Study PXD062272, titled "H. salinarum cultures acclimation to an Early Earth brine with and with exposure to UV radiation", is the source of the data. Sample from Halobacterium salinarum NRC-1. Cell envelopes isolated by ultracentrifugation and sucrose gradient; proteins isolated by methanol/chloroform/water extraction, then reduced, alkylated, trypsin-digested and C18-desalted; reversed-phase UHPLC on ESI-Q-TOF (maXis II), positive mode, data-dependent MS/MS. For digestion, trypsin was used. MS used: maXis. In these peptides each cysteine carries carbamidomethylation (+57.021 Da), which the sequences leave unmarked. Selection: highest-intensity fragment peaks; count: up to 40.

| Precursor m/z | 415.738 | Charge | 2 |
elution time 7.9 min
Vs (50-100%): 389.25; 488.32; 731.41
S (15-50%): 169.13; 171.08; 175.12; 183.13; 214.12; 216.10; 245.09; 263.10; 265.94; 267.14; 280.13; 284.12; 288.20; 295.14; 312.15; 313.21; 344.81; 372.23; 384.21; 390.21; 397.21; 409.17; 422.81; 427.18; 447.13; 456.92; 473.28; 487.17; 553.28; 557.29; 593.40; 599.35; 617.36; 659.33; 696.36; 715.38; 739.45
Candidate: VNEVTLR, probability 0.99
Calculated monoisotopic mass: 829.4658 Da | Matched intensity: 39% | Cleavages seen: 6 of 6 | Order not shown by the fragments: none
Assigned peaks: 175.12 [y1+] | 214.12 [b2+] | 288.20 [y2+] | 372.23 [y3-NH3+] | 389.25 [y3+] | 488.32 [y4+] | 599.35 [y5-H2O+] | 617.36 [y5+] | 731.41 [y6+]